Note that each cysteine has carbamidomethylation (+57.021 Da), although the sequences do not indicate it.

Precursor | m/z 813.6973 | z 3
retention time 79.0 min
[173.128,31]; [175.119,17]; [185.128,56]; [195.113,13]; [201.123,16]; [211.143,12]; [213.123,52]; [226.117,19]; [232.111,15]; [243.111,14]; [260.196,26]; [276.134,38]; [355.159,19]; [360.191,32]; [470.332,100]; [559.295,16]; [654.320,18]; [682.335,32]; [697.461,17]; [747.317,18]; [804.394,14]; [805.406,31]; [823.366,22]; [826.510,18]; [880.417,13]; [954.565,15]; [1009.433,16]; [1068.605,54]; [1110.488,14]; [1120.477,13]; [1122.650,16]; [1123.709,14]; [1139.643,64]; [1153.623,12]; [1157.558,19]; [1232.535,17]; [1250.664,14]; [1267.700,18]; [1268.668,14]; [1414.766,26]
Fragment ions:
ion	m/z
y7	823.37
y8	1009.43
y9	1110.49
b2	201.12
a2	173.13
Rank 1: SLPQEWLWCETWCDDASKK (60%)
Measured neutral mass: 2438.070 Da

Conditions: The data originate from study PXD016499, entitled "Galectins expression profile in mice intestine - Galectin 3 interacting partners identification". The biological source of the sample is Mus musculus. Sample details: strain: C57BL/6; material: jejunum enterocytes. Proteins were cut into peptides with trypsin. Fragmentation by HCD.